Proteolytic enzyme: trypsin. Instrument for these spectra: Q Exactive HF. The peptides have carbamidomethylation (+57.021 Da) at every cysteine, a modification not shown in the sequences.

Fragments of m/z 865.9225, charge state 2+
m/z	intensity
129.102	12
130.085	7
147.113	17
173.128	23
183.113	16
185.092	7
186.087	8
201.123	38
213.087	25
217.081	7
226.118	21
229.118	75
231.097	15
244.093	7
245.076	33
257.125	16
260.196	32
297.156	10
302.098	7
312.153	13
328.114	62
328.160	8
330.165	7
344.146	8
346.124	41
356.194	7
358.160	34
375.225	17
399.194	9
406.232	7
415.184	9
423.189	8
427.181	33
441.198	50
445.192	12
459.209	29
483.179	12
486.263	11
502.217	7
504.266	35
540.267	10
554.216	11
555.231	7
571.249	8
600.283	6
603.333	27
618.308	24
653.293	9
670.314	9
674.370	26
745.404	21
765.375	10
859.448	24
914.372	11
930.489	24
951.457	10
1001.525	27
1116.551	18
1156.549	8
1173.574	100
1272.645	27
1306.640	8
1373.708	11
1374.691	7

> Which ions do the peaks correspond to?
147.113 -> y1 +K, 260.196 -> y2 +I, 375.225 -> y3 +D, 504.266 -> y4 +E, 603.333 -> y5 +V, 674.370 -> y6 +A, 745.404 -> y7 +A, 859.448 -> y8 +N, 930.489 -> y9 +A, 1001.525 -> y10 +A, 1116.551 -> y11 +D, 1173.574 -> y12 +G, 1272.645 -> y13 +V, 229.118 -> b2 +ID, 358.160 -> b3 +E, 459.209 -> b4 +T, 129.102 -> y1-H2O, 130.085 -> y1-NH3, 1156.549 -> y12-NH3, 441.198 -> b4-H2O, 540.267 -> b5-H2O, 201.123 -> a2, 330.165 -> a3, 186.087 -> int. AN, 213.087 -> int. ET-H2O, 217.081 -> int. DE-CO, 231.097 -> int. ET, 244.093 -> int. GDA, 245.076 -> int. DE, 257.125 -> int. AAN, 328.114 -> int. DET-H2O, 328.160 -> int. AANA, 344.146 -> int. VED, 346.124 -> int. DET, 356.194 -> int. NAAV, 415.184 -> int. AVED, 445.192 -> int. DETV

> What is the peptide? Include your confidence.
IDETVGDAANAAVEDIK (prob. 99%)

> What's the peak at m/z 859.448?
m/z 859.448 is assigned as y8, that is, the last 8 residues (NAAVEDIK), charge 1+.

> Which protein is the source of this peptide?
glycerophosphodiester phosphodiesterase (LOC100792750, I1M6K6), residues 554 to 570.